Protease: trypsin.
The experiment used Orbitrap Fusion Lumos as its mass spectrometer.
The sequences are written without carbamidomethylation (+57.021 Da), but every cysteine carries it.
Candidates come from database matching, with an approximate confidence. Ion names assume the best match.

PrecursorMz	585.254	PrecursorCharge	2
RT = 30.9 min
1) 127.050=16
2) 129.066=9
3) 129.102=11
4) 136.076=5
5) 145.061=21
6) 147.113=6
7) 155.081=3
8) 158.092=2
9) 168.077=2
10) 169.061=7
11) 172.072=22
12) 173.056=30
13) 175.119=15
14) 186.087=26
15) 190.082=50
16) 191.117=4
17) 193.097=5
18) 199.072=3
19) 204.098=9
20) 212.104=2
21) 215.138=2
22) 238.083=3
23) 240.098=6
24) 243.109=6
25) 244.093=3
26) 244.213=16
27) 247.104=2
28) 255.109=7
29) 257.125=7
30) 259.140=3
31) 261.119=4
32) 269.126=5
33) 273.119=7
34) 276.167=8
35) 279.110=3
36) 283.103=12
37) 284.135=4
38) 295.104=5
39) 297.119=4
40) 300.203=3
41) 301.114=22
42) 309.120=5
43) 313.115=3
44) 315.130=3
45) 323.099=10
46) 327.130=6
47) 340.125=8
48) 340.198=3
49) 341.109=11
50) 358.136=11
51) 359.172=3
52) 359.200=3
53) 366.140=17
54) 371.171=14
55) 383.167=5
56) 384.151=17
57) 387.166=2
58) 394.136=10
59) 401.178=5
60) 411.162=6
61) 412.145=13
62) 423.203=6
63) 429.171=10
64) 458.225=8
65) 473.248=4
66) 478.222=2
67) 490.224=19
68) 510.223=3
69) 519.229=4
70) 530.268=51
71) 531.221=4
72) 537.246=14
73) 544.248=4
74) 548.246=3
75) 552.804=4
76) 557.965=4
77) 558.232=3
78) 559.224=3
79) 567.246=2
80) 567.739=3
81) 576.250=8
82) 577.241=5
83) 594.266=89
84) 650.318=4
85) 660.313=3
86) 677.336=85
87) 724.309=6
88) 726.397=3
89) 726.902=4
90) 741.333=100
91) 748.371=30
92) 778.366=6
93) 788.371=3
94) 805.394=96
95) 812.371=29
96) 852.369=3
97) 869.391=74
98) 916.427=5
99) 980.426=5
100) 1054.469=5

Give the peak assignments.
175.119 [y1], 276.167 [y2], 423.203 [y3], 537.246 [y4], 594.266 [y5], 741.333 [y6], 371.171 [y6(2+)], 812.371 [y7], 869.391 [y8], 1054.469 [y10], 173.056 [b2], 301.114 [b3], 358.136 [b4], 429.171 [b5], 158.092 [y1-NH3], 259.140 [y2-NH3], 359.200 [y3-CH4SO], 473.248 [y4-CH4SO], 519.229 [y4-H2O], 530.268 [y5-CH4SO], 577.241 [y5-NH3], 677.336 [y6-CH4SO], 724.309 [y6-NH3], 748.371 [y7-CH4SO], 805.394 [y8-CH4SO], 852.369 [y8-NH3], 980.426 [y9-NH3], 490.224 [y9-H2O(2+)], 283.103 [b3-H2O], 340.125 [b4-H2O], 341.109 [b4-NH3], 411.162 [b5-H2O], 412.145 [b5-NH3], 558.232 [b6-H2O], 145.061 [a2], 273.119 [a3], 401.178 [a5], 129.066 [internal GA], 172.072 [internal GN], 186.087 [internal GQ], 243.109 [internal GQG], 257.125 [internal QGA]

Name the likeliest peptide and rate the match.
N(deam)GQGAFGNM(ox)TR
Chance of being right: 0.99

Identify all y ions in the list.
y1, y2, y3, y4, y5, y6, y7, y8 and y10.

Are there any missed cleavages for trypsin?
Zero.

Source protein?
Large ribosomal subunit protein uL4 (RPL4, O15594), residues 87 to 97 (not unique: other genes encoding it, 3).